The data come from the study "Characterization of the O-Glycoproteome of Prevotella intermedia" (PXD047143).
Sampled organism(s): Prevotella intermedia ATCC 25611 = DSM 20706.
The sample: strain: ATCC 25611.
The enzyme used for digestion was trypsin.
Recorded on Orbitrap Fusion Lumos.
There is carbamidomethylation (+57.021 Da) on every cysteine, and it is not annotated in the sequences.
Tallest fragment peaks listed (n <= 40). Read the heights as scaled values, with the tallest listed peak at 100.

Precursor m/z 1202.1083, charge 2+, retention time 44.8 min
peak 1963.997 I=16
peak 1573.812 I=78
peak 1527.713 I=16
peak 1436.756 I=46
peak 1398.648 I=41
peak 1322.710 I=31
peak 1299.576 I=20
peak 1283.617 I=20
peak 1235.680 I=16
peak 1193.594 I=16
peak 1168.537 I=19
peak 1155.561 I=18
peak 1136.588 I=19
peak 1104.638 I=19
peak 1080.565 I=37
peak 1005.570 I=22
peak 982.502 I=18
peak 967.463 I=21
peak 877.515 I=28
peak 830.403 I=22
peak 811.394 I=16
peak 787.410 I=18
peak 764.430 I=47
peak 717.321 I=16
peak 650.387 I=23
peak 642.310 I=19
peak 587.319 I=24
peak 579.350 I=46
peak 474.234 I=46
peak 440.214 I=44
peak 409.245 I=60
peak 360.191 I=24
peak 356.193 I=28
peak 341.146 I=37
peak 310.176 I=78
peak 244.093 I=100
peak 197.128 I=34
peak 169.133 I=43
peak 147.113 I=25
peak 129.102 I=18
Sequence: DQPVYNIHNSMVQLNAGIVYK - confident, 99%
Modified residues: none; Formula: C107H167N29O32S; Monoisotopic mass: 2402.2053 Da; Error: -1.3 ppm; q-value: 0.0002; Observed mass: 2402.202 Da; Termini: one end was not made by the enzyme; Order not shown by the fragments: D1-Q2, Y5-N6, G17-I18
Explained peaks:
peak 1963.997 I=16 = y17
peak 1573.812 I=78 = y14
peak 1527.713 I=16 = unassigned
peak 1436.756 I=46 = y13
peak 1398.648 I=41 = b12
peak 1322.710 I=31 = y12
peak 1299.576 I=20 = b11
peak 1283.617 I=20 = unassigned
peak 1235.680 I=16 = y11
peak 1193.594 I=16 = p-NH3++
peak 1168.537 I=19 = b10
peak 1155.561 I=18 = unassigned
peak 1136.588 I=19 = unassigned
peak 1104.638 I=19 = y10
peak 1080.565 I=37 = y19++
peak 1005.570 I=22 = y9
peak 982.502 I=18 = y17++
peak 967.463 I=21 = b8
peak 877.515 I=28 = y8
peak 830.403 I=22 = b7
peak 811.394 I=16 = b14-H2O++
peak 787.410 I=18 = y14++
peak 764.430 I=47 = y7
peak 717.321 I=16 = b6
peak 650.387 I=23 = y6
peak 642.310 I=19 = unassigned
peak 587.319 I=24 = internal-PVYNI
peak 579.350 I=46 = y5
peak 474.234 I=46 = internal-PVYN
peak 440.214 I=44 = b4
peak 409.245 I=60 = y3
peak 360.191 I=24 = internal-PVY
peak 356.193 I=28 = internal-QLN
peak 341.146 I=37 = b3
peak 310.176 I=78 = y2
peak 244.093 I=100 = b2
peak 197.128 I=34 = internal-PV
peak 169.133 I=43 = internal-PV-CO
peak 147.113 I=25 = y1
peak 129.102 I=18 = y1-H2O